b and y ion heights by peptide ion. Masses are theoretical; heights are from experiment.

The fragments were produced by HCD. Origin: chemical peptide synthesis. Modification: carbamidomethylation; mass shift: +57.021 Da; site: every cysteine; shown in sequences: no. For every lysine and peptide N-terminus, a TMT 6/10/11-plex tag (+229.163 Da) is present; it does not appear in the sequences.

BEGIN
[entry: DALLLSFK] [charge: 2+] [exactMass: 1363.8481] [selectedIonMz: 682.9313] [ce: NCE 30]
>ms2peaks
345.1971[669] = b1|376.2757[599] = y1|416.2343[569] = b2|523.3442[440] = y2|
529.3184[849] = b3|610.3762[999] = y3|642.4024[939] = b4|723.4603[939] = y4|
755.4865[829] = b5|836.5443[609] = y5|842.5185[280] = b6|949.6284[230] = y6|
1020.6655[350] = y7
END

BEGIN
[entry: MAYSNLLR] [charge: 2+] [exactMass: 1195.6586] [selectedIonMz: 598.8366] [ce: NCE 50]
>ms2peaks
175.1190[999] = y1|288.2030[100] = y2|361.2107[380] = b1|401.2871[70] = y3|
432.2478[509] = b2|595.3112[310] = b3|602.3621[40] = y5|682.3431[280] = b4|
765.4254[20] = y6|796.3861[270] = b5|836.4625[60] = y7|909.4702[20] = b6|
1022.5542[30] = b7
END

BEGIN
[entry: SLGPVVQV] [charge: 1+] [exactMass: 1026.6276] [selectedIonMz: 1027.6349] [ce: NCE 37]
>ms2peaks
246.1448[70] = y2|317.2022[999] = b1|345.2133[50] = y3|430.2863[649] = b2|
487.3078[869] = b3|541.3344[40] = y5|584.3605[200] = b4|683.4290[729] = b5|
782.4974[280] = b6|910.5559[80] = b7
END

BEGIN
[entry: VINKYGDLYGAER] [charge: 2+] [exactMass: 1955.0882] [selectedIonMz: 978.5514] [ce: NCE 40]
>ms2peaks
175.1190[460] = y1|304.1616[50] = y2|329.2386[599] = b1|375.1987[40] = y3|
432.2201[90] = y4|442.3227[170] = b2|556.3656[150] = b3|567.3578[20] = b6²⁺|
595.2834[110] = y5|624.8713[500] = b7²⁺|681.4133[70] = b8²⁺|700.8722[20] = y10²⁺|
708.3675[999] = y6|757.8937[40] = y11²⁺|762.9449[50] = b9²⁺|791.4557[90] = b10²⁺|
814.4357[40] = y12²⁺|823.3945[60] = y7|826.9742[30] = b11²⁺|880.4159[120] = y8|
913.6235[70] = b4|1043.4792[130] = y9|1076.6869[50] = b5|1133.7083[30] = b6|
1248.7352[230] = b7|1361.8193[20] = b8|1400.7372[50] = y10|1514.7800[80] = y11|
1627.8641[80] = y12|1781.9838[60] = b12
END

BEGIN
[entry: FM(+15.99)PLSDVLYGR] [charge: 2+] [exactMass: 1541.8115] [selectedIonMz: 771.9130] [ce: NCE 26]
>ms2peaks
175.1190[182] = y1|232.1404[61] = y2|377.2386[363] = b1|395.2037[61] = y3|
508.2878[61] = y4|524.2740[303] = b2|607.3562[999] = y5|722.3832[61] = y6|
734.4108[61] = b4|809.4152[91] = y7|821.4429[30] = b5|936.4698[605] = b6|
1019.5520[484] = y9|1035.5382[121] = b7|1148.6223[182] = b8|1166.5874[121] = y10|
1311.6857[61] = b9|1368.7070[61] = b10
END